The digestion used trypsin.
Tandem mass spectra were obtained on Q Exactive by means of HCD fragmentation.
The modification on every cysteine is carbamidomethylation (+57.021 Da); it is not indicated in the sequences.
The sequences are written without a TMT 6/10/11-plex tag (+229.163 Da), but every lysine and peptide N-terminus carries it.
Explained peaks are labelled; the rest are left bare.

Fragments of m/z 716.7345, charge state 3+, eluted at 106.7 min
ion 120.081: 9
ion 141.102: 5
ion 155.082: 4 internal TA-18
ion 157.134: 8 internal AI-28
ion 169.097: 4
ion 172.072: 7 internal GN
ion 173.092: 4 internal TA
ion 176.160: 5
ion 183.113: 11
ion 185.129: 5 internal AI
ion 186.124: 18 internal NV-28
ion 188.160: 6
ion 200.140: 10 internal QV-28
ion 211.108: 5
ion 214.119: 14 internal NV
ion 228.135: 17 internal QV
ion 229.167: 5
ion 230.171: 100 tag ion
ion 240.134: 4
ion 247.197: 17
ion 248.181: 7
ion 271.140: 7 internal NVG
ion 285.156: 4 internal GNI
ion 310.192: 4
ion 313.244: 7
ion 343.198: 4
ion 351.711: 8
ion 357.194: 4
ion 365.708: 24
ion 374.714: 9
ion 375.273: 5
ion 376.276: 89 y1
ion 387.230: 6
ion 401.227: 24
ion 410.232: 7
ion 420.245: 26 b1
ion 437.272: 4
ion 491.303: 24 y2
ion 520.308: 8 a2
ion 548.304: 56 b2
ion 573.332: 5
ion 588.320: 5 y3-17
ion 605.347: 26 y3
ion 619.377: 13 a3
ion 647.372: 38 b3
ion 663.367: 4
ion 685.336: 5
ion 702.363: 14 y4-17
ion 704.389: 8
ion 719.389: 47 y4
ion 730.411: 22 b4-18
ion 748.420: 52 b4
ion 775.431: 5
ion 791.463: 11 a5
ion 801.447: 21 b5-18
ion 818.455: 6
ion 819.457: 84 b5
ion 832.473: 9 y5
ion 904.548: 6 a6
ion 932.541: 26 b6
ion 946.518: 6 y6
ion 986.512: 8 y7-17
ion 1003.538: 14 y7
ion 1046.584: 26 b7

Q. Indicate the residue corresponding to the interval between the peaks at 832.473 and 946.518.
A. The observed gap, 114.045, agrees with the residue mass of asparagine (N), 114.043.

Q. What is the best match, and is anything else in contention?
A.
1) W(kyn)QVTAINVGNINNDK (90%)

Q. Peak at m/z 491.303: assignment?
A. m/z 491.303, ion y2, the last 2 residues (DK), charge 1+.

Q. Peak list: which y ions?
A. y1, y2, y3, y4, y5, y6 and y7.